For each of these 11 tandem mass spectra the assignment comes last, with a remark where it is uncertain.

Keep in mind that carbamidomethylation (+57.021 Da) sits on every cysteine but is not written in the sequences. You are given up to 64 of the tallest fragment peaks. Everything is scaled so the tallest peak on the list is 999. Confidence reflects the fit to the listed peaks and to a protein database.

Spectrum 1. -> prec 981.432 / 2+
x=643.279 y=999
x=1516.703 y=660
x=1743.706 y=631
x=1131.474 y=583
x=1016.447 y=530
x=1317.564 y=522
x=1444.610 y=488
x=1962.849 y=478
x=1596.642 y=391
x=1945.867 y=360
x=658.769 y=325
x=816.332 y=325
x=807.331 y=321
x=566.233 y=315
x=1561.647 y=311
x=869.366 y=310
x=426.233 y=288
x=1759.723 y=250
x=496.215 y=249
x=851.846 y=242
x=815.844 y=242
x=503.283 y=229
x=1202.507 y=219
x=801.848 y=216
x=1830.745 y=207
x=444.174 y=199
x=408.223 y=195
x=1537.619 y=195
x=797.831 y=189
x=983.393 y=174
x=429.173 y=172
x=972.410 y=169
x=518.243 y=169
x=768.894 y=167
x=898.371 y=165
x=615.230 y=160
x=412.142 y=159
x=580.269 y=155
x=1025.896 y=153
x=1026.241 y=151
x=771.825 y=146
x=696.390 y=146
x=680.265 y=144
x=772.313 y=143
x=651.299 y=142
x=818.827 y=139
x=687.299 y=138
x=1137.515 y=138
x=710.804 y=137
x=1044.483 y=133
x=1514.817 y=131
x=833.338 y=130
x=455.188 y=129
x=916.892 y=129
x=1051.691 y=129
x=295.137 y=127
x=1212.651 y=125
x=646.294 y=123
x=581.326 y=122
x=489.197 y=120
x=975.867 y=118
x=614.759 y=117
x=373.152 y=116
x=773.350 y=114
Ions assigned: 518.24: y5, 646.29: y6, 496.22: b5, 643.28: b6, 869.37: b8, 1016.45: b9, 1131.47: b10, 566.23: b10++, 1202.51: b11, 658.77: b12++, 1444.61: b13, 815.84: b15++, 1759.72: b16, 1830.75: b17, 771.83: b14-NH3++, 807.33: b15-NH3++, 972.41: precursor-H2O++, 429.17: DANQ internal, 444.17: QDAE internal, 489.20: DFPE internal
Match: GSVHDFPEFDANQDAEAL 0.99

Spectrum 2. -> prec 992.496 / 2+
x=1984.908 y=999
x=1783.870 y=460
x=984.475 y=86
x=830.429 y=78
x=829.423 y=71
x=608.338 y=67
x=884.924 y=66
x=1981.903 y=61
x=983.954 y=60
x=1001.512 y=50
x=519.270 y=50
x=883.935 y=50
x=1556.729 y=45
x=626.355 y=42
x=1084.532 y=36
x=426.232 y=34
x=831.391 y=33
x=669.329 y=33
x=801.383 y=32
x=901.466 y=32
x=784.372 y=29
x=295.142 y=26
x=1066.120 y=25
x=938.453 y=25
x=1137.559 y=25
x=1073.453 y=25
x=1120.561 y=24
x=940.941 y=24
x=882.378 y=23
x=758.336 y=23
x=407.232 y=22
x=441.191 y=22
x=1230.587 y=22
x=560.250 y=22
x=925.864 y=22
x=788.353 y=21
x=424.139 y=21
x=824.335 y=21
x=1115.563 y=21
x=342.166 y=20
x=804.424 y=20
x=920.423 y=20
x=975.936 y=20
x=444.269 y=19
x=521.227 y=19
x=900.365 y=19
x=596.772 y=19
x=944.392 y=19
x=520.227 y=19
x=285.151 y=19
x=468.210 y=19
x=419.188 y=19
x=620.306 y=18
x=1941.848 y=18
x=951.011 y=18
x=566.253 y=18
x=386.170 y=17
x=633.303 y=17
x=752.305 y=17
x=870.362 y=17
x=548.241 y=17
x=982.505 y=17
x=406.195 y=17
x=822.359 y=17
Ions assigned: 520.23: y4, 633.30: y5, 829.42: y7, 1001.51: y9, 1115.56: y10, 1230.59: y11, 1783.87: y16, 626.36: b6, 1084.53: b10, 984.48: y9-NH3, 883.94: y16-NH3++, 608.34: b6-H2O, 1137.56: b11-H2O, 426.23: LPSQ internal
Match: SLPSQLQN(deam)NTAPVIDEEK 0.90 or SLPSQLQNN(deam)TAPVIDEEK 0.05
Same sequence; the site is what is uncertain.

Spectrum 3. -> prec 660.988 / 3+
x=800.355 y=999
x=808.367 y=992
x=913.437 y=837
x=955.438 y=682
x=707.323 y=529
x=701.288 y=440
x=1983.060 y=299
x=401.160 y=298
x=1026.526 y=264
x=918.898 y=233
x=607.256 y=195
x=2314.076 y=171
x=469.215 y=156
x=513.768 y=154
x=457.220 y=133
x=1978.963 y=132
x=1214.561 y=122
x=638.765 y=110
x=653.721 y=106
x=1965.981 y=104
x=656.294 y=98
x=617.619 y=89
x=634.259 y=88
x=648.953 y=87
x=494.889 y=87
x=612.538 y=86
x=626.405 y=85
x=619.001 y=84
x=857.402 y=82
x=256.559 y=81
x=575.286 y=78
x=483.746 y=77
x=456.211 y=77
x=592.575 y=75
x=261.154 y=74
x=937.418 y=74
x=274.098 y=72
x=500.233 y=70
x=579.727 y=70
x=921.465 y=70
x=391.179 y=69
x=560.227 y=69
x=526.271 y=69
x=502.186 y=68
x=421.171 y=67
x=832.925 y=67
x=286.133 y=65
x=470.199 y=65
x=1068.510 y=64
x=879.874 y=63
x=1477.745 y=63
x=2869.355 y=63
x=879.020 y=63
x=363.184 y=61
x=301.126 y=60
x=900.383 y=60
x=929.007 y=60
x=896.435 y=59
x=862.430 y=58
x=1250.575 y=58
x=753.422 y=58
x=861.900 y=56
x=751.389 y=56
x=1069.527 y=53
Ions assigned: 363.18: y3, 707.32: y7, 808.37: y8, 955.44: y9, 1068.51: y10, 301.13: b2, 701.29: b6, 800.36: b7, 913.44: b8, 457.22: b8++, 1026.53: b9, 513.77: b9++, 937.42: y9-H2O, 469.22: y9-H2O++
Match: YHLGN(deam)DVILFTTDGASEK 0.85

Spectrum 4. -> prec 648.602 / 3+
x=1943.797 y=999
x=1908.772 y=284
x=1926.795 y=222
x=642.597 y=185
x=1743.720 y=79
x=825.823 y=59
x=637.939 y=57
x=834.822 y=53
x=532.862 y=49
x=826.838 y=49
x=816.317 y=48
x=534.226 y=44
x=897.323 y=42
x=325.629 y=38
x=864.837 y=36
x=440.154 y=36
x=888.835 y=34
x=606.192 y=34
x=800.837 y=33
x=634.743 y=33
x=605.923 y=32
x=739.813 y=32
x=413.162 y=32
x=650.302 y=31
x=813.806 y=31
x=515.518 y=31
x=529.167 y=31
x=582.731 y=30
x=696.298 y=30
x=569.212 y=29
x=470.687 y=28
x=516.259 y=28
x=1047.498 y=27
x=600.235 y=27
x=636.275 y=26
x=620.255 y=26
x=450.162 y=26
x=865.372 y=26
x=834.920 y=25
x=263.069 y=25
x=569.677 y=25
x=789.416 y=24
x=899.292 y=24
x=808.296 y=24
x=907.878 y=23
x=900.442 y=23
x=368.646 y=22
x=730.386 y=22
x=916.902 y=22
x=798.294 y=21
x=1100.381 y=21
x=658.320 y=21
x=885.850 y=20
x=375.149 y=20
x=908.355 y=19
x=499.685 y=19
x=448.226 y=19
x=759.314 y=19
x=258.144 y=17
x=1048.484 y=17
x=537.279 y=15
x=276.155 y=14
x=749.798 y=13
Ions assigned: 276.16: y2, 789.42: y6, 1047.50: y8, 1743.72: y14, 907.88: y15++, 897.32: b8, 834.82: b14++, 258.14: y2-H2O, 658.32: y5-H2O, 900.44: y7-H2O, 749.80: y12-H2O++, 825.82: b14-H2O++, 642.60: precursor-H2O+++, 1943.80: precursor
Match: EAINQGMDEELERDEK + a calcium ion in place of two protons (+37.947 Da) (site open) 0.40

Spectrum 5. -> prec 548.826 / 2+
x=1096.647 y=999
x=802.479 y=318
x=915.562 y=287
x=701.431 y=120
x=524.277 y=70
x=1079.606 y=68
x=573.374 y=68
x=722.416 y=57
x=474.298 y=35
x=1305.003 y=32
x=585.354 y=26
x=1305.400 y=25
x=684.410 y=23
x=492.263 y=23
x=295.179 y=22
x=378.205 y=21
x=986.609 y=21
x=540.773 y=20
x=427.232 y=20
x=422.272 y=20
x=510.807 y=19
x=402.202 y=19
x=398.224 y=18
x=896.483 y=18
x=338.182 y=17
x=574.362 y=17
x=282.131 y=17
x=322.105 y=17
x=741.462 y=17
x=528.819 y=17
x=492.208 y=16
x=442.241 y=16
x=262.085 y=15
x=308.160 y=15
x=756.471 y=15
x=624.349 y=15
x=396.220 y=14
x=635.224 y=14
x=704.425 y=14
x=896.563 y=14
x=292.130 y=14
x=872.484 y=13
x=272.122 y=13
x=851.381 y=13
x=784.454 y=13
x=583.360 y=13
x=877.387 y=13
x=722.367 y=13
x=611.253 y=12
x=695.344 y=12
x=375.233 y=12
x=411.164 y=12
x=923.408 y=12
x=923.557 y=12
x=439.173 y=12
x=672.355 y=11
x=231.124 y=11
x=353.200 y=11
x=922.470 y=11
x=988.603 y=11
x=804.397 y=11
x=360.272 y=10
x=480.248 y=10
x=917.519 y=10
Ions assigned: no assignments
Match: none found

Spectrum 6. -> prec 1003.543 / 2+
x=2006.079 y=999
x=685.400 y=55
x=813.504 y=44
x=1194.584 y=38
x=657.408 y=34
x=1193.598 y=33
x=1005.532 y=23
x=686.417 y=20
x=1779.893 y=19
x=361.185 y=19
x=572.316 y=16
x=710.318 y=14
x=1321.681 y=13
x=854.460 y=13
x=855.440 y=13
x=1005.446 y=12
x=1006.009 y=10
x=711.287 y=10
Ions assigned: 361.19: y3, 710.32: y6, 1193.60: y11, 1321.68: y12, 572.32: b5, 685.40: b6, 813.50: b7, 2006.08: precursor
Match: KVACLIKPSVSISFN(deam)GER 0.85

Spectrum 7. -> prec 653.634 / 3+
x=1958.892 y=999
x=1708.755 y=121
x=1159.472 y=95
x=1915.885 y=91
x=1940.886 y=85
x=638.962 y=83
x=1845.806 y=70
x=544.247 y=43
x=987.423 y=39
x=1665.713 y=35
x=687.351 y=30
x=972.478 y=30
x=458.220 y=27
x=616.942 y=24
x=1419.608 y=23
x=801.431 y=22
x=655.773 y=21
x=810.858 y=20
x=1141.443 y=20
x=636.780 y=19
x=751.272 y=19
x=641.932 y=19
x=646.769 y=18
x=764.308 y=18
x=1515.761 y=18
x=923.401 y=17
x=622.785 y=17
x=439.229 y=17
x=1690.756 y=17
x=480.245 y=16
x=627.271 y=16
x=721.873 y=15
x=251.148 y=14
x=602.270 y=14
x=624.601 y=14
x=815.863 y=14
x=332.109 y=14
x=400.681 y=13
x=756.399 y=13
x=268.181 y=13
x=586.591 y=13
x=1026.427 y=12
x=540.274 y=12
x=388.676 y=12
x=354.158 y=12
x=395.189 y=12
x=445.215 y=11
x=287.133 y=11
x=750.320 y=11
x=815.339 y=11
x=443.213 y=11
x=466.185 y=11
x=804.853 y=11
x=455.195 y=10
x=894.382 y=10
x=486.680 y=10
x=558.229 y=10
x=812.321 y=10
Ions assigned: 439.23: y3, 540.27: y4, 687.35: y5, 972.48: y8, 1708.76: y15, 1845.81: y16, 923.40: y16++, 251.15: b2, 987.42: b9, 1159.47: b11, 636.78: b12++, 1419.61: b13, 646.77: y11-NH3++, 1690.76: y15-H2O, 1026.43: b10-H2O, 1141.44: b11-H2O, 1665.71: b15-H2O, 1958.89: precursor, 287.13: GQT internal
Match: IHGQTIPSDGDIFTYTR and a calcium ion in place of two protons (+37.947 Da), position not fixed by the fragments 0.40

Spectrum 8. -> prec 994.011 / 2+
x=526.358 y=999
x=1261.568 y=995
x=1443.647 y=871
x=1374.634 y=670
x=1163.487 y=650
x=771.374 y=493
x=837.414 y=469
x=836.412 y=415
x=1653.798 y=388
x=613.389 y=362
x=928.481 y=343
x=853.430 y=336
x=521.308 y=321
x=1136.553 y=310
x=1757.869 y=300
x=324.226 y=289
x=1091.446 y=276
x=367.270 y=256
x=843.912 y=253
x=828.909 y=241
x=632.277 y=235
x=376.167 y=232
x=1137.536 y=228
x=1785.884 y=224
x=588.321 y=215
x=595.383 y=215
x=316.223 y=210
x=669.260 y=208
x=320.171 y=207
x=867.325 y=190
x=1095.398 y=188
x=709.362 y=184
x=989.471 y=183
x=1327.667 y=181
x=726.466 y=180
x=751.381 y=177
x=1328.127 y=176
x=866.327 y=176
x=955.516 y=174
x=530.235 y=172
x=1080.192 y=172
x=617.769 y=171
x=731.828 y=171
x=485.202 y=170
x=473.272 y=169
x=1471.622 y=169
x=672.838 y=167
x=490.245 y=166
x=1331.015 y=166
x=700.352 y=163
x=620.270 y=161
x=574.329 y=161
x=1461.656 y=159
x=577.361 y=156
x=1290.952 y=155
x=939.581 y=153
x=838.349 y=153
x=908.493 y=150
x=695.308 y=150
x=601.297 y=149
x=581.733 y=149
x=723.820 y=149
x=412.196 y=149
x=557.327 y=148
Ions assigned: 316.22: y3, 526.36: y5, 613.39: y6, 726.47: y7, 866.33: b8, 1091.45: b10, 581.73: b11++, 1261.57: b12, 1374.63: b13, 1461.66: b14, 836.41: b16++, 928.48: b18++, 595.38: y6-H2O, 1443.65: b14-H2O, 1653.80: b16-H2O, 324.23: PLI internal, 867.33: b8 isotope
Match: DPSGHDQEPQAVLSPLIAI 0.90

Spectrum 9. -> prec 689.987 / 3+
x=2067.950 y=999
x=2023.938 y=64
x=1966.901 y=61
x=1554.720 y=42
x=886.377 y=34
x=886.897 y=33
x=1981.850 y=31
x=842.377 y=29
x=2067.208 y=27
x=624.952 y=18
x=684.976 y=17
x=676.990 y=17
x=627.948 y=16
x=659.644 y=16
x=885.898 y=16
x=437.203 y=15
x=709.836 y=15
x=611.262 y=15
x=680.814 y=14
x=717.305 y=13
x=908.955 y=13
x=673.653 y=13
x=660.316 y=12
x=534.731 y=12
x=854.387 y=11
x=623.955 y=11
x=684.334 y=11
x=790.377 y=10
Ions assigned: 842.38: y14++, 885.90: y15++, 623.96: y16+++, 1966.90: y17, 437.20: b8++, 2067.95: precursor
Match: TPVSEHVTKCCSGSLVER, carrying a sodium ion in place of a proton (+21.982 Da) at an undetermined site 0.40

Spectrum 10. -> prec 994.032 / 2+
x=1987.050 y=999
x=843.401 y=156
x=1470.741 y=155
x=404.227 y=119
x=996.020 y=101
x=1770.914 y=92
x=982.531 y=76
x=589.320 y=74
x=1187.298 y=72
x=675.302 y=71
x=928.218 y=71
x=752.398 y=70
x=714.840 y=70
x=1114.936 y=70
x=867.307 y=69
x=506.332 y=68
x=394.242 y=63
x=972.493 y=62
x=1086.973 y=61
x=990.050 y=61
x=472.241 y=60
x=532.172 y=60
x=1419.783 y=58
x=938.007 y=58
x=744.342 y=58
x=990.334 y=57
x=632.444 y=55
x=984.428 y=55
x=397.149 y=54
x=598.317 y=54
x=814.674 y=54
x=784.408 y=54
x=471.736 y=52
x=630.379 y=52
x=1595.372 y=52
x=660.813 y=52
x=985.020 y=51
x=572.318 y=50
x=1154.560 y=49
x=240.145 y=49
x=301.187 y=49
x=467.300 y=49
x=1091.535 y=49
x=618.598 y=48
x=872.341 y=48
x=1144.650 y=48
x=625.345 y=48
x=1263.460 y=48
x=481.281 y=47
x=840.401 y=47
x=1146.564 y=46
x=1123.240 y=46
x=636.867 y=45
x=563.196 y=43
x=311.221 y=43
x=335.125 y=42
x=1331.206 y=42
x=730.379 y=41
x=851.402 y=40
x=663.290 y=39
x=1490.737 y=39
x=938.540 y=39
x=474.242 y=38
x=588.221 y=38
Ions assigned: no assignments
Match: not identified

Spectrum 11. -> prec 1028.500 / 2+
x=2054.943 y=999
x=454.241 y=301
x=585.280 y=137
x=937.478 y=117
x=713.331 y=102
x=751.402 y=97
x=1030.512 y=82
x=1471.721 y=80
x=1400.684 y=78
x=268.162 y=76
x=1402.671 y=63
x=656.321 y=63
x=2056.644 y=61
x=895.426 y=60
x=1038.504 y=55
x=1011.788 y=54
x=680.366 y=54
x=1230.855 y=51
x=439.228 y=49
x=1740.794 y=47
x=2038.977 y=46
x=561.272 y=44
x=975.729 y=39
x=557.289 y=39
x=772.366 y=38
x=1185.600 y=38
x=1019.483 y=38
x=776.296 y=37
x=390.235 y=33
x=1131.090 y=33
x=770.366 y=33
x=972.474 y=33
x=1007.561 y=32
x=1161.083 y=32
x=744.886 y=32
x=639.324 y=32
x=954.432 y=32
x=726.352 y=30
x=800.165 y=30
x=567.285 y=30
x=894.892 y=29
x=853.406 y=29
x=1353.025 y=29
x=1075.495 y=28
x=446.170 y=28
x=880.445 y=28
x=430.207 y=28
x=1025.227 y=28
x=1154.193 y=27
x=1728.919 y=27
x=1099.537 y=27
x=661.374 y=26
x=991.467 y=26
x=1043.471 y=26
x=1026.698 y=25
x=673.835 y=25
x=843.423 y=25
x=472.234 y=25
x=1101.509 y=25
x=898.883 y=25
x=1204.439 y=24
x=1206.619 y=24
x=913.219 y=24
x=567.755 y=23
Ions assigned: 439.23: y3, 567.29: y4, 680.37: y5, 751.40: y6, 880.45: y7, 937.48: y8, 1038.50: y9, 1185.60: y10, 1400.68: y13, 1471.72: y14, 268.16: b2, 454.24: b3, 585.28: b4, 656.32: b5, 713.33: b6, 770.37: b7, 853.41: b8-H2O, 1101.51: b10-H2O, 557.29: a4, 1019.48: precursor-H2O++
Match: (+26)-LQWMAGGTFTGEALQYTR 0.90

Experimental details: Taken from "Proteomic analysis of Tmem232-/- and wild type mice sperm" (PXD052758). Source organism: Mus musculus. The study asks how loss of the transmembrane protein TMEM232 causes immotile, malformed sperm and male infertility in mice. Sperm from caudal epididymides of three Tmem232 knockout and three wild-type adult mice were compared by TMT-labelled quantitative proteomics. The protease used was trypsin. Instrument: timsTOF Pro. These are deconvoluted peaks, so an ion of higher charge, the precursor included, can appear at its 1+ m/z.